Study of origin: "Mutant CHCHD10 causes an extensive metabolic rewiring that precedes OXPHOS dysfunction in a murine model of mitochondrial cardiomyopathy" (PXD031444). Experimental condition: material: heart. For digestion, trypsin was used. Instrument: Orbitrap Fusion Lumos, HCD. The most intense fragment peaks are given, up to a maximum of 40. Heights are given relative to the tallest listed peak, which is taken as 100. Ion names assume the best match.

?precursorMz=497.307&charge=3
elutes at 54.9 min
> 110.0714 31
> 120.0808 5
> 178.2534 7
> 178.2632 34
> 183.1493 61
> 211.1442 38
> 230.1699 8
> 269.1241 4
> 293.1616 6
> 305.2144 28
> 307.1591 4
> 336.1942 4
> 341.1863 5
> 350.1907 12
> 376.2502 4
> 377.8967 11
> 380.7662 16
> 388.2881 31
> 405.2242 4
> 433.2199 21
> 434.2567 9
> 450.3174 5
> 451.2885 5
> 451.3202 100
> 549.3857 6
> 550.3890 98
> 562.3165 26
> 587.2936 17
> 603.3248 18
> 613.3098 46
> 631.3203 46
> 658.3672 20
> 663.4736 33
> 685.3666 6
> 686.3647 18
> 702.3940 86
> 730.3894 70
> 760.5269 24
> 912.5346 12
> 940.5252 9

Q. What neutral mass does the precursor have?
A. Mass (neutral) 1488.899 Da, computed as (m/z − 1.00728) × 3.

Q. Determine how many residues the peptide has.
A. Number of residues: 10.

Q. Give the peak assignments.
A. 451.3202 = y1 +K(+304.21); 550.3890 = y2 +V; 663.4736 = y3 +L; 760.5269 = y4 +P; 380.7662 = y4²⁺; 433.2199 = b3 +REF; 631.3203 = b5 +PT; 730.3894 = b6 +V; 940.5252 = b8 +PL; 269.1241 = b2-NH3; 613.3098 = b5-H2O; 307.1591 = b5-H2O²⁺; 405.2242 = a3; 603.3248 = a5; 702.3940 = a6; 912.5346 = a8; 183.1493 = PL-CO internal; 211.1442 = PL internal; 120.0808 = immonium F; 305.2144 = tag ion

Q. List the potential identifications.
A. REFPTVPLVK(+304.21)
Probability correct: 99%

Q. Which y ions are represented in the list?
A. y1, y2, y3 and y4.

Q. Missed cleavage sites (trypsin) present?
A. Cleavage was missed after R1, for a total of 1.

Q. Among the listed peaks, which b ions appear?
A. b3, b5, b6 and b8.

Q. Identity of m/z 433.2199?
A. The ion at m/z 433.2199 is b3, corresponding to the first 3 residues (REF), charge 1+.